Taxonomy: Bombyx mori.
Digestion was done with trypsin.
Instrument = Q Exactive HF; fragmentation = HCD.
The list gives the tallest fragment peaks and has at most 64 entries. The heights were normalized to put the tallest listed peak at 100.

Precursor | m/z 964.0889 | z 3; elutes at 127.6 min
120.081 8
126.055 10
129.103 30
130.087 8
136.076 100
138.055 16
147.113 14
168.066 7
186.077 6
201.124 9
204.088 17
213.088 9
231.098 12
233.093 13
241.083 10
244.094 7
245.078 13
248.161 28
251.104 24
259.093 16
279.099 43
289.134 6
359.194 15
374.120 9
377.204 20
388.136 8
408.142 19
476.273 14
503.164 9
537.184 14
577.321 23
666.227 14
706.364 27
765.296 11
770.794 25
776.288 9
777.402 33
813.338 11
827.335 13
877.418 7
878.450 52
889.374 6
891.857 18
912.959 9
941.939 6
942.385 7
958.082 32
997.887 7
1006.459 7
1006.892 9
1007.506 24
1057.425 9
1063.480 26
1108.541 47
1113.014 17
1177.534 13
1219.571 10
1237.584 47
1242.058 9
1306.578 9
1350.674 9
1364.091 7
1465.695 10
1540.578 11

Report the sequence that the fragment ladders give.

Neutral precursor mass: 2889.245 Da, from m/z 964.0889 at charge 3+.

y series, reading in from the C-terminus, initial value water plus a proton (19.018):
y1 147.113: +128.095 = K
y2 248.161: +101.048 = T
y3 377.204: +129.043 = E
y4 476.273: +99.069 = V
y5 577.321: +101.048 = T
y6 706.364: +129.043 = E
y7 777.402: +71.038 = A
y8 878.450: +101.048 = T
y10 1108.541: +230.091 = a gap (could be E + T, or M + V, in either order)
y11 1237.584: +129.043 = E
y12 1350.674: +113.090 = L/I
y13 1465.695: +115.021 = D
Step from the last y ion to MH+: 1424.56 = residues not identified by this step

b ions: N-terminus first, starting mass one proton (1.007):
b2 279.099: +278.092 = a gap (could be D + Y, or F + M, or M + M(+15.99), in either order)
b3 408.142: +129.043 = E
b4 537.184: +129.042 = E
b5 666.227: +129.043 = E
b6 765.296: +99.069 = V
b(n) 1540.578: +775.282 = residues not identified by this step

From b 765.296, y 1465.695 and the neutral mass: 660.27 = residues not identified by this step

These singly charged ions give only part of the sequence: [278.092 Da]EEEV[660.27 Da]DLE[230.091 Da]TAETVETK. L = Leu or Ile.

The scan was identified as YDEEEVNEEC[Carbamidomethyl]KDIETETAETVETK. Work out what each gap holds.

YD weighs 278.090, for the gap of 278.092.
NEEC[Carbamidomethyl]K weighs 660.254, for the gap of 660.27.
TE weighs 230.090, for the gap of 230.091.
Total: 2889.223 Da calculated, 2889.245 Da from the precursor.

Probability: 99%
Matched peaks:
- 147.113: y1
- 248.161: y2
- 377.204: y3
- 476.273: y4
- 577.321: y5
- 706.364: y6
- 777.402: y7
- 878.450: y8
- 1108.541: y10
- 1237.584: y11
- 1350.674: y12
- 1465.695: y13
- 877.418: y15²⁺
- 941.939: y16²⁺
- 1006.459: y17²⁺
- 1063.480: y18²⁺
- 1113.014: y19²⁺
- 1177.534: y20²⁺
- 1242.058: y21²⁺
- 1306.578: y22²⁺
- 1364.091: y23²⁺
- 279.099: b2
- 408.142: b3
- 537.184: b4
- 666.227: b5
- 765.296: b6
- 1540.578: b12
- 770.794: b12²⁺
- 827.335: b13²⁺
- 891.857: b14²⁺
- 942.385: b15²⁺
- 1057.425: b17²⁺
- 129.103: y1-H2O
- 130.087: y1-NH3
- 359.194: y3-H2O
- 1219.571: y11-H2O
- 251.104: a2
- 958.082: precursor-H2O³⁺
- 201.124: internal-TV
- 213.088: internal-ET-H2O
- 231.098: internal-ET
- 241.083: internal-EE-H2O
- 244.094: internal-NE
- 245.078: internal-DE
- 259.093: internal-EE
- 289.134: internal-C[Carbamidomethyl]K
- 374.120: internal-DEE
- 388.136: internal-EEE
- 503.164: internal-DEEE
- 136.076: immonium Y